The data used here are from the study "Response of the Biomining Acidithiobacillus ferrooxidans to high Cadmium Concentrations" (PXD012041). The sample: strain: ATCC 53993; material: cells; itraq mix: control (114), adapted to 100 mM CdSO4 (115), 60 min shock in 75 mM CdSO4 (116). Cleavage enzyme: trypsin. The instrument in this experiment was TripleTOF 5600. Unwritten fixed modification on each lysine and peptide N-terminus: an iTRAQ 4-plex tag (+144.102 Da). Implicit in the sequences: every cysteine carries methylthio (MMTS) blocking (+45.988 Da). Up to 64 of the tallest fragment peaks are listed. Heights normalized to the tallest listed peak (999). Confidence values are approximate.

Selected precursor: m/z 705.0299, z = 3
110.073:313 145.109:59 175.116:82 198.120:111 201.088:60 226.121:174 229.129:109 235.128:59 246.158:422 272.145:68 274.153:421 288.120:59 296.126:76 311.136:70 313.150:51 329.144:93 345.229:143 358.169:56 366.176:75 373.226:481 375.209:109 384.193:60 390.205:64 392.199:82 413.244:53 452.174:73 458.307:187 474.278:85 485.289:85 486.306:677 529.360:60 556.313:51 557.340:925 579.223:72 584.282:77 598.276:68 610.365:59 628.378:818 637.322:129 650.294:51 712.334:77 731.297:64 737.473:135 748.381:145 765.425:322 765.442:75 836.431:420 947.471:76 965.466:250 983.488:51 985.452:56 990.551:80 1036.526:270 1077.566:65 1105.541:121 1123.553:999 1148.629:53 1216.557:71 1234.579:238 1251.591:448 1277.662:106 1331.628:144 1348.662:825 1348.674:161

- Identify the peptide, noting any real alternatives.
  EVLAAHPQSAEAQYVEAR, 99%

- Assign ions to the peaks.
  175.116 y1+, 246.158 y2+, 637.322 y5+, 836.431 y7+, 965.466 y8+, 1036.526 y9+, 1123.553 y10+, 1251.591 y11+, 1348.662 y12+, 274.153 b1+, 373.226 b2+, 486.306 b3+, 557.340 b4+, 628.378 b5+, 765.442 b6+, 990.551 b8+, 1077.566 b9+, 1148.629 b10+, 1277.662 b11+, 1348.674 b12+, 229.129 y2-NH3+, 358.169 y3-NH3+, 947.471 y8-H2O+, 1105.541 y10-H2O+, 1234.579 y11-NH3+, 1331.628 y12-NH3+, 610.365 b5-H2O+, 345.229 a2+, 458.307 a3+, 201.088 internal-AE, 226.121 internal-PQ, 288.120 internal-SAE, 311.136 internal-EAQ-H2O, 313.150 internal-PQS, 329.144 internal-EAQ, 110.073 imm. H, 145.109 whole tag

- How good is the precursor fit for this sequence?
  The error is -2.0 ppm, given a calculated m/z of 705.0313.

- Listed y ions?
  y1, y2, y5, y7, y8, y9, y10, y11 and y12.